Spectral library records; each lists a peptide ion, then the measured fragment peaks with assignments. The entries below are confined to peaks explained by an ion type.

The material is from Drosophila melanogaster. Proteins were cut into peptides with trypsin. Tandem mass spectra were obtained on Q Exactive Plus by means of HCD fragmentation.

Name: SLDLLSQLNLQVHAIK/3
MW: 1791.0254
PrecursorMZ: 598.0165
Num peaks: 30
129.102 11 y1-H2O
130.086 7 y1-NH3
147.113 12 y1
173.129 100 a2
183.113 4 b2-H2O
201.123 40 b2
216.098 13 int SQ
228.135 3 int LN
229.118 24 int LD
260.197 4 y2
316.150 29 b3
329.182 6 int LSQ
331.234 9 y3
342.202 9 int LDL
411.224 3 b4-H2O
429.235 8 b4
468.293 12 y4
567.362 7 y5
573.838 4 y10-NH3^2
617.351 3 y11-NH3^2
625.865 16 y11^2
682.407 12 y12^2
695.419 8 y6
796.464 8 y14^2
808.505 9 y7
905.523 4 y8-NH3
922.547 24 y8
1035.632 15 y9
1163.694 5 y10
1250.721 12 y11
Match confidence: 99%

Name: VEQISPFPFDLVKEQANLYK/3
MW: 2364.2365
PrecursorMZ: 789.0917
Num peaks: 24
201.124 44 a2
214.155 15 int QI-CO
217.134 18 int PF-CO
229.119 41 b2
240.098 12 int EQ-H2O
242.150 14 int QI
245.129 12 int PF
258.109 14 int EQ
310.176 18 y2
329.180 8 a3
357.177 73 b3
360.156 11 int PFD
470.262 10 b4
782.923 100 y13^2
856.456 22 y14^2
865.443 12 y7
904.983 78 y15^2
948.500 93 y16^2
993.531 25 y8
1005.046 25 y17^2
1060.560 20 y18-NH3^2
1092.612 11 y9
1205.693 9 y10
1564.837 26 y13
Match confidence: 90%

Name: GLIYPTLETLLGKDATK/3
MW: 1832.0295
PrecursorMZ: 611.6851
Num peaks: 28
129.103 15 y1-H2O
130.086 9 y1-NH3
136.076 28 Y immonium
143.118 42 a2
147.113 17 y1
171.113 26 b2
187.144 6 int TL-CO
199.108 9 int PT
215.139 9 int TL
248.161 6 y2
249.160 23 int IY-CO
261.124 6 int YP
277.155 6 int IY
284.197 28 b3
319.198 7 y3
594.846 6 y11^2
619.341 19 y6
684.892 8 y13-H2O^2
693.896 100 y13^2
732.428 15 y7
775.427 55 y14^2
831.971 8 y15^2
845.510 8 y8
946.557 13 y9
1075.599 16 y10
1188.683 6 y11
1289.729 11 y12
1386.786 6 y13
Match confidence: 99%

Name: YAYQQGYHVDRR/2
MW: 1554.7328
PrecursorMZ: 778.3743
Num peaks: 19
112.087 6 R-NH3 immonium
136.076 11 Y immonium
175.119 38 y1
235.108 8 b2
292.129 9 int YQ
313.209 14 y2-H2O
331.220 100 y2
515.763 8 y8^2
571.276 5 y9-NH3^2
652.810 8 y10-NH3^2
661.323 19 y10^2
769.368 45 parent-H2O^2
769.862 76 parent-NH3^2
885.439 7 y7-NH3
1011.430 11 b8
1110.504 10 b9
1141.556 6 y9-NH3
1225.527 82 b10
1381.630 17 b11
Match confidence: 98%

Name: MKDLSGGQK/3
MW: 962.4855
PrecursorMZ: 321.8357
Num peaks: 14
74.061 23 y1^2
84.045 16 Q-NH3 immonium
84.081 91 K-NH3 immonium
86.097 66 L/I immonium
101.071 16 Q immonium
104.053 56 M immonium
129.102 100 y1-H2O
130.086 28 y1-NH3
147.113 51 y1
258.145 12 y2-NH3
332.193 12 y3
389.214 51 y4
416.730 21 y8^2
476.246 13 y5
Match confidence: 99%